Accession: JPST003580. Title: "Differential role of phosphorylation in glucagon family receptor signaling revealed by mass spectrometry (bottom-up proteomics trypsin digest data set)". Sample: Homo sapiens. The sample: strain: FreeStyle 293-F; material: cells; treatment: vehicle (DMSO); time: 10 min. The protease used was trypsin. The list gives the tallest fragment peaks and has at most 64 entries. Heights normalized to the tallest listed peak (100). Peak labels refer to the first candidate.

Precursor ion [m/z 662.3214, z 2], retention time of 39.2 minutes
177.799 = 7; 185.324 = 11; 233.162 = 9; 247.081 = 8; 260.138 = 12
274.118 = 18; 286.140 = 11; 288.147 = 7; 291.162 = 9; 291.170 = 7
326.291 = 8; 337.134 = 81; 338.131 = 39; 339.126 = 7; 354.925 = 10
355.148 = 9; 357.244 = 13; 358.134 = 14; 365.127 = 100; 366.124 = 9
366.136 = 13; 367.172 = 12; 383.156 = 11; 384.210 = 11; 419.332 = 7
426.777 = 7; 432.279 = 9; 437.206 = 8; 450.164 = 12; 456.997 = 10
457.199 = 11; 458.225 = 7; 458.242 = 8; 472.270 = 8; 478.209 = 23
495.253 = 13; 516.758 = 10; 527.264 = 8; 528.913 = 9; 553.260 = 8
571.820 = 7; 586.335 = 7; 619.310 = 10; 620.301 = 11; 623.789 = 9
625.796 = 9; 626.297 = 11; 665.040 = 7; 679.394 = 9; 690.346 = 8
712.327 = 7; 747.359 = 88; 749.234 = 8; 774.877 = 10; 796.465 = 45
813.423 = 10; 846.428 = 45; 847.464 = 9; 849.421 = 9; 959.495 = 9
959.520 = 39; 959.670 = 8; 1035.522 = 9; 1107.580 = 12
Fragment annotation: 291.17 = y3; 337.13 = a2; 358.13 = internal GADN; 365.13 = b2; 478.21 = b3; 619.31 = y6; 690.35 = y7; 747.36 = y8; 846.43 = y9; 959.52 = y10
First choice: (cam)-C(cam)FIVGADNVGSK, moderate, 70%
Precursor neutral mass: 1322.628 Da